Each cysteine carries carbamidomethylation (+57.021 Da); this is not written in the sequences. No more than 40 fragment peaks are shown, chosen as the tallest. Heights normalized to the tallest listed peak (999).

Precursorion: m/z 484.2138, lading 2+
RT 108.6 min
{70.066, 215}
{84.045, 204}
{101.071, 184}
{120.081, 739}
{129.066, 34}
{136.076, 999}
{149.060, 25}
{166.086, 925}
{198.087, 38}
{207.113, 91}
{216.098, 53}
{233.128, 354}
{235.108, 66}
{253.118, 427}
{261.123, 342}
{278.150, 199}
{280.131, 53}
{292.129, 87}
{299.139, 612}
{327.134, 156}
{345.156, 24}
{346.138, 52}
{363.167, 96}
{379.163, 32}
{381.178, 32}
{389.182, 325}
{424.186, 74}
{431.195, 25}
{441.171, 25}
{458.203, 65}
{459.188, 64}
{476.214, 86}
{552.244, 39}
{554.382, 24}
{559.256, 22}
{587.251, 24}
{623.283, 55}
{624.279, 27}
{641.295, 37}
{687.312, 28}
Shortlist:
1) YYPYQSF (prob. 98%)
Molecular formula: C49H58N8O13; Error: +0.7 ppm; Intensity explained: 89%; Cleavages seen: 5 of 6; Source protein: Galectin-3-binding protein (LGALS3BP, Q08380); Organism: Homo sapiens; Observed mass: 966.413 Da
Annotation: 70.066 -> immonium P; 84.045 -> immonium Q-NH3; 101.071 -> immonium Q; 120.081 -> immonium F; 136.076 -> immonium Y; 166.086 -> y1; 198.087 -> int. QS-H2O; 216.098 -> int. QS; 233.128 -> int. YP-CO; 235.108 -> y2-H2O; 253.118 -> y2; 261.123 -> int. YP; 292.129 -> int. YQ; 299.139 -> a2; 327.134 -> b2; 363.167 -> y3-H2O; 379.163 -> int. YQS; 381.178 -> y3; 389.182 -> int. PYQ; 424.186 -> b3; 476.214 -> int. PYQS; 552.244 -> int. YPYQ; 559.256 -> a4; 587.251 -> b4; 623.283 -> y5-H2O; 641.295 -> y5

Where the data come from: Organism of origin: Homo sapiens. Exosomes isolated from cell line culture supernatants, efficiently solubilized and digested; LC-MS/MS on a Q Exactive. Experimental condition: strain: OVCAR433; material: exosomes from cell culture; health: epithelial ovarian cancer; method: Q Exactive LC-MS/MS. Fragmentation = HCD.